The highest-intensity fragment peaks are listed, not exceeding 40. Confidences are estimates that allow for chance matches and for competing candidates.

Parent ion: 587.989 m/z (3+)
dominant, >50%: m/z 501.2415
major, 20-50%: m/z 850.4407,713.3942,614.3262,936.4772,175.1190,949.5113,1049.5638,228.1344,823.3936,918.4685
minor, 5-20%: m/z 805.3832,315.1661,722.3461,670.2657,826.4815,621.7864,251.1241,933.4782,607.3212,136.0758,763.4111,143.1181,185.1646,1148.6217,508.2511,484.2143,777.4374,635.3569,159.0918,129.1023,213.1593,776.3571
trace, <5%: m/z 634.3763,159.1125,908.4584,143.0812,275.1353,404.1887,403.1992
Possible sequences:
1. LAEH[+57.0215]VDTLIVIPNDR (prob. 35%)
2. [+57.0215]-LAEHVDTLIVIPNDR (prob. 25%)
3. LAE[+57.0215]HVDTLIVIPNDR (prob. 10%)
4. other (prob. 30%)
The fragments leave the site open.
Neutral mass: 1760.945 Da
Identified fragments, taking the likeliest candidate: 175.1190: y1, 185.1646: int(IV-CO), 213.1593: int(IV), 251.1241: y4²⁺, 403.1992: b7-H2O²⁺, 404.1887: y3, 484.2143: y4-NH3, 501.2415: y4, 508.2511: b4, 607.3212: b5, 614.3262: y5, 713.3942: y6, 722.3461: b6, 805.3832: b7-H2O, 823.3936: b7, 826.4815: y7, 918.4685: b8-H2O, 936.4772: b8, 1049.5638: b9, 1148.6217: b10

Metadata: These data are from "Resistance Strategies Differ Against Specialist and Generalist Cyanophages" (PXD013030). The sample: organism: Synechococcus; treatment: cyanophage infection. Digested with trypsin. Instrument: Q Exactive; fragmentation: HCD.